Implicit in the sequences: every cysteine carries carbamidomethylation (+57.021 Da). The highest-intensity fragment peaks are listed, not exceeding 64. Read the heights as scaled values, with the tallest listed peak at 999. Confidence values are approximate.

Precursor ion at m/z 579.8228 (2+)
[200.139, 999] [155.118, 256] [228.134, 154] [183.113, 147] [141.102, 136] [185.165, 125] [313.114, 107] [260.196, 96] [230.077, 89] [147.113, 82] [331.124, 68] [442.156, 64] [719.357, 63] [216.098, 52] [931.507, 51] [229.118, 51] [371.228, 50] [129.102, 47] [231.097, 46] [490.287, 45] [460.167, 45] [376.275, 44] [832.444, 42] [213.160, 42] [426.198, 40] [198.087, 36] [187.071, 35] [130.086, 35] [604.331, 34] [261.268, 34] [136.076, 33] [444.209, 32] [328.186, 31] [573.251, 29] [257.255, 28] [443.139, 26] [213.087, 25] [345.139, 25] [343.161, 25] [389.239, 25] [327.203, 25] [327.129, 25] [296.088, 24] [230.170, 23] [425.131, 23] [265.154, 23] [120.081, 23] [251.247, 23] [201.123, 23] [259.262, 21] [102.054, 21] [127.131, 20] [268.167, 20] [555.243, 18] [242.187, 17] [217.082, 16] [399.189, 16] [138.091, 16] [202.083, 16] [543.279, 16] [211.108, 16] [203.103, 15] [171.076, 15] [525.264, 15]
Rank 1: NIVIDNTELK (0.99)
Mods: none
Formula: C50H87N13O18
Backbone bonds with an ion: 8 of 9
Species: Mytilus galloprovincialis
Fragment annotation:
y1	147.113
y2	260.196
y3	389.239
y4	490.287
y5	604.331
y6	719.357
y7	832.444
y8	931.507
b2	228.134
b3	327.203
y1-H2O	129.102
y1-NH3	130.086
y2-H2O	242.187
y3-H2O	371.228
b2-NH3	211.108
a2	200.139
int IV-CO	185.165
int NT-H2O	198.087
int ID-CO	201.123
int DN-CO	202.083
int TE-CO	203.103
int TE-H2O	213.087
int IV	213.160
int NT	216.098
int ID	229.118
int DN	230.077
int TE	231.097
int DNT-H2O	313.114
int NTE-H2O	327.129
int VID	328.186
int DNT	331.124
int IDN	343.161
int NTE	345.139
int IDNT	444.209
int DNTE	460.167
E immonium	102.054

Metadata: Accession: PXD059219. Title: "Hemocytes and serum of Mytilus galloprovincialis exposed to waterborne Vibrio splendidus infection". In terms of species, the sample is from Mytilus galloprovincialis. Experimental condition: run type: fraction series; material: hemocytes; tmt mix: 5 control and 5 Vibrio splendidus infected pools; fraction: high pH fraction 1. Protease for the digest: trypsin. The mass spectrometer used for acquisition was LTQ Orbitrap Elite.